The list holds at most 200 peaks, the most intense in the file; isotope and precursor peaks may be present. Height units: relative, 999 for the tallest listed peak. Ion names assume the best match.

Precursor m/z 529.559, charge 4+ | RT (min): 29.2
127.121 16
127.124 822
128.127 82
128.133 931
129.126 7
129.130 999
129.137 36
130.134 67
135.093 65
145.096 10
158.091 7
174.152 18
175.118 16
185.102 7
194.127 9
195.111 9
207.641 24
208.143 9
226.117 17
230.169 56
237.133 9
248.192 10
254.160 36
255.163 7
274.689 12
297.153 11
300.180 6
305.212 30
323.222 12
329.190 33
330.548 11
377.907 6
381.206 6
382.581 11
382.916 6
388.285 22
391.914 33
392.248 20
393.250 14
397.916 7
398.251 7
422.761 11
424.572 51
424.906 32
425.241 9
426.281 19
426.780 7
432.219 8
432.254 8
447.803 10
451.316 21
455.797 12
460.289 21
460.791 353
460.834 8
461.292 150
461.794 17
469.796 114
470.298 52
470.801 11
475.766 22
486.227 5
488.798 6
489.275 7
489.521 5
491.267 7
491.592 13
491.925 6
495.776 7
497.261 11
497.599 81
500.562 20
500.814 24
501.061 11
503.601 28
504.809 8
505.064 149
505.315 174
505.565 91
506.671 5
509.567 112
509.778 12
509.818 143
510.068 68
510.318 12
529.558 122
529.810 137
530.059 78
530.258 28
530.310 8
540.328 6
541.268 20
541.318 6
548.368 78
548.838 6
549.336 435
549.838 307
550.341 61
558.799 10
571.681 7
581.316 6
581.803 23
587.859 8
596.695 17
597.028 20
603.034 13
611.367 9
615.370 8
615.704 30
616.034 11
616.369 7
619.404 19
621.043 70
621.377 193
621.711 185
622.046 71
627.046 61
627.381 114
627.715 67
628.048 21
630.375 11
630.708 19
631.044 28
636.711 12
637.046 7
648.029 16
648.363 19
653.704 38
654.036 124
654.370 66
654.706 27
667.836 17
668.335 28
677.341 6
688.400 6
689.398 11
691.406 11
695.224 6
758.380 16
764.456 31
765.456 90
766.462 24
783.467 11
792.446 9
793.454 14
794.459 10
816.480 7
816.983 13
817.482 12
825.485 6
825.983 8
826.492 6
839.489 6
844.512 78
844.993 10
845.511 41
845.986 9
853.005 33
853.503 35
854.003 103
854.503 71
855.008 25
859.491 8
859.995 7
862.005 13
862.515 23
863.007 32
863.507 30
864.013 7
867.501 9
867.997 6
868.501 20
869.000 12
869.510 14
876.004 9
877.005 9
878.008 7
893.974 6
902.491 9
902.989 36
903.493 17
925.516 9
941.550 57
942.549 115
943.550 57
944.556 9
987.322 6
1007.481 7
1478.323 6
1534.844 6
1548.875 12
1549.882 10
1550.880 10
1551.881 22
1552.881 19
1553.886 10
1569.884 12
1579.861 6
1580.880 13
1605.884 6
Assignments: 451.316 (y1), 548.368 (y2), 274.689 (y2 2+), 619.404 (y3), 844.512 (y5), 422.761 (y5 2+), 500.814 (y6 2+), 549.336 (y7 2+), 426.281 (b3 2+), 509.778 (b4 2+), 424.572 (b6 3+), 460.791 (b4-H3PO4 2+), 505.064 (prec-H3PO4 4+), 529.558 (prec 4+), 297.153 (int(PQA)), 305.212 (whole tag), 127.121 (tag reporter), 127.124 (tag reporter), 128.127 (tag reporter), 128.133 (tag reporter), 129.126 (tag reporter), 129.130 (tag reporter), 129.137 (tag reporter), 130.134 (tag reporter), 424.906 (b6 3+ isotope), 425.241 (b6 3+ 2nd isotope), 426.780 (b3 2+ isotope), 461.292 (b4-H3PO4 2+ isotope), 461.794 (b4-H3PO4 2+ 2nd isotope), 505.315 (prec-H3PO4 4+ isotope), 505.565 (prec-H3PO4 4+ 2nd isotope), 529.810 (prec 4+ isotope), 530.059 (prec 4+ 2nd isotope), 530.310 (prec 4+ 3rd isotope), 549.838 (y7 2+ isotope), 550.341 (y7 2+ 2nd isotope), 845.511 (y5 isotope)
Peptide: [TMTpro]-GK[TMTpro]GS[Phospho]PRPQAPK[TMTpro] - 0.99
Molecular formula: C72[13C]21H159N20[15N]6O26P | Monoisotopic mass: 2114.2183 Da | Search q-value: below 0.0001 | Protein match: Nucleolar and coiled-body phosphoprotein 1 (NOLC1, Q14978) | Position in protein: 535-545

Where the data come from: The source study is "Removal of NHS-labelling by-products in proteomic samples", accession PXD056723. The study's record names Homo sapiens and Bos taurus. The proteins were cleaved with trypsin. MS instrument: Orbitrap Ascend | fragmentation: HCD.